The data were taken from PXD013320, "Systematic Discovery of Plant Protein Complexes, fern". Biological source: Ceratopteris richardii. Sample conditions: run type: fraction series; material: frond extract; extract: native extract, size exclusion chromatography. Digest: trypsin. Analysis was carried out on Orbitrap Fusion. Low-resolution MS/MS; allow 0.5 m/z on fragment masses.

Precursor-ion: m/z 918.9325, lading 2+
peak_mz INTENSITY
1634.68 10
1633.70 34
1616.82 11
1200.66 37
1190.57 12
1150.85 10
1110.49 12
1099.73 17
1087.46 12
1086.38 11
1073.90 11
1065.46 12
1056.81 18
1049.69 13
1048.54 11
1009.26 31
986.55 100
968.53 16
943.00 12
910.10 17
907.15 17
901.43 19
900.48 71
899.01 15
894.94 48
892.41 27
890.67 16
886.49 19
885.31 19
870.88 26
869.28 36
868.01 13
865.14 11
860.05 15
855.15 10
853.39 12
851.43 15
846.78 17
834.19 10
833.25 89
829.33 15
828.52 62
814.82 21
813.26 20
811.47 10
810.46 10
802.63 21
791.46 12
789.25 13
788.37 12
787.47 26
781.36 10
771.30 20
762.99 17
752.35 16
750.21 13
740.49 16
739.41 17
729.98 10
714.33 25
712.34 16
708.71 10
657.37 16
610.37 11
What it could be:
#1 GDESTFTIASGGGPQDIGK [high, 98%]
Molecular formula: C77H121N21O31 | Precursor mass error: -1.8 ppm | Cleavages seen: 9 of 18 | Measured neutral mass: 1835.850 Da | Order not fixed by the main ion series: D2-F6, A9-S10, P14-I17, G18-K19
Fragment ions:
657.37  y6
714.33  y7
771.30  y8
810.46  y9-H2O
828.52  y9
829.33  y9 13C
833.25  y17(2+) or b8-H2O
851.43  b8
890.67  y18(2+)
910.10  p-H2O(2+)
968.53  y11-H2O
986.55  y11
1009.26  b10
1048.54  b11-H2O
1099.73  y12
1200.66  y13
1633.70  b17
1634.68  b17 13C